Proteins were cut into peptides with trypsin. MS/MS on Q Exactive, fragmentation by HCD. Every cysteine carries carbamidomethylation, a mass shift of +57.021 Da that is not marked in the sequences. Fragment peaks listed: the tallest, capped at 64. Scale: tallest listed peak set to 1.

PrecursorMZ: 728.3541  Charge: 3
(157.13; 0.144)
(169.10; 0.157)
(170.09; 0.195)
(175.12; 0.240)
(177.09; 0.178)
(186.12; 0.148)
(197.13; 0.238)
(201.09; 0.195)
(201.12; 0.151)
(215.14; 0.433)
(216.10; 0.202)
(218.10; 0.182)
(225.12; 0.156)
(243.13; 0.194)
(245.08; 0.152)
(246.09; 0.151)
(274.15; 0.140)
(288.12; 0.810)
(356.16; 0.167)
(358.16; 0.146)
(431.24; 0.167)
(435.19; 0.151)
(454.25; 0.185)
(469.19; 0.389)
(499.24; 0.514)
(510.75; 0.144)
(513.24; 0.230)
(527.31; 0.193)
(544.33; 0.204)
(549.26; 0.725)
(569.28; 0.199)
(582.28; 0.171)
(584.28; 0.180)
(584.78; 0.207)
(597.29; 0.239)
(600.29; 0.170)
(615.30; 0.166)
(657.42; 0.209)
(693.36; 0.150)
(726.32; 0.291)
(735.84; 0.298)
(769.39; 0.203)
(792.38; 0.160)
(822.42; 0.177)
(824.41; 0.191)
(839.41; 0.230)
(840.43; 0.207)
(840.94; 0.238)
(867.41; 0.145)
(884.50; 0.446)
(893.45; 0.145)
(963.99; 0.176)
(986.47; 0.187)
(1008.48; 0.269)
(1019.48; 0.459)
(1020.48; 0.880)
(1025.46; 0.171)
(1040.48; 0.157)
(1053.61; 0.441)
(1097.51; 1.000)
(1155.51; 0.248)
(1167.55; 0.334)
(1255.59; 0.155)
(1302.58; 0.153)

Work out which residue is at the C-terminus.
Arginine (R)

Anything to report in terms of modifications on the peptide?
No modification to report.

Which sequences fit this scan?
ELEDLISQSAPCASLDAHAR (0.99)

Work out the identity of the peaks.
y1 at 175.12, a2 at 215.14, b2-H2O at 225.12, b2 at 243.13, internal-LED at 358.16, y4 at 454.25, b4-H2O at 469.19, y10 2+ at 549.26, y5 at 569.28, b5-H2O at 582.28, y11 2+ at 584.78, b5 at 600.29, y14 2+ at 735.84, y7 at 769.39, y15 2+ at 792.38, y8-H2O at 822.42, y8 at 840.43, y10 at 1097.51, y12 at 1255.59

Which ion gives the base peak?
The peak at m/z 1097.51 comes from y10, that is, the last 10 residues (PCASLDAHAR), charge 1+.

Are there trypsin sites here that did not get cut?
No site was missed.

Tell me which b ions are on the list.
b2 and b5.